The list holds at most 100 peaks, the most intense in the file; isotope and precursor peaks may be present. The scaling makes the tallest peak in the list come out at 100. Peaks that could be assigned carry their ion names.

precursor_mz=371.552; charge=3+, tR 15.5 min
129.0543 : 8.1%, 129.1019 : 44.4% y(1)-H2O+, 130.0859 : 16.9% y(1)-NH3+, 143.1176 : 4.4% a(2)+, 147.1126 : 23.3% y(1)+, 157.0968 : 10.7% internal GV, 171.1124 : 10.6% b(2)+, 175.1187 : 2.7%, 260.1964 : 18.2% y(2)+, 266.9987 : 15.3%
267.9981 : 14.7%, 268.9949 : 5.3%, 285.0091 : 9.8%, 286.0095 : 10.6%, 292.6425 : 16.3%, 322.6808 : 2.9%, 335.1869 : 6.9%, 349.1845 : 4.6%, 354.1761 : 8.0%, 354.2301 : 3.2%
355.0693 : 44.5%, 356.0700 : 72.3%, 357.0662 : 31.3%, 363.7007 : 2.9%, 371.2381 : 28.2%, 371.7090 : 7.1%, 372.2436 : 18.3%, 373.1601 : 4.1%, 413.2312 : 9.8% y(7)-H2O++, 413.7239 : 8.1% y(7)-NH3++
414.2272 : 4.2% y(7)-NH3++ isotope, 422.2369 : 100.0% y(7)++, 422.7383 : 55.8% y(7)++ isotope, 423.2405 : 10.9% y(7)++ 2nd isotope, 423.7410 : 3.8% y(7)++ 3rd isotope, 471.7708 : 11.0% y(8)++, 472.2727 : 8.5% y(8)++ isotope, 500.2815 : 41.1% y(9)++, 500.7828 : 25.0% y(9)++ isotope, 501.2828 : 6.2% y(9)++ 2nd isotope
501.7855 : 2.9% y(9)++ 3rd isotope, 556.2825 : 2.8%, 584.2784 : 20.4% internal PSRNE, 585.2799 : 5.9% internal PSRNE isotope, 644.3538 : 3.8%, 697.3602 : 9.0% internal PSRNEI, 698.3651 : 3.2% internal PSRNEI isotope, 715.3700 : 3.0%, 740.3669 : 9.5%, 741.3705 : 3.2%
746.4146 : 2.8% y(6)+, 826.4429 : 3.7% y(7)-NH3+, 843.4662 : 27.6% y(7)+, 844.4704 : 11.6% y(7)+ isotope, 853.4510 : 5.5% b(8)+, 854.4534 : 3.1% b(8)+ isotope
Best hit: LGVPSRNEIK
Match probability: 0.99
Elemental formula: C48H85N15O15
Bonds covered: 6 of 9
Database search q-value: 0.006
Precursor neutral mass: 1111.634 Da
Order not fixed by the main ion series: S5-E8

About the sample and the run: Experimental condition: material: biological traces on historical clothing; extract: SDS-PAGE single band, trypsin digest. Peptides were generated by digestion with trypsin. Spectra from Orbitrap Astral.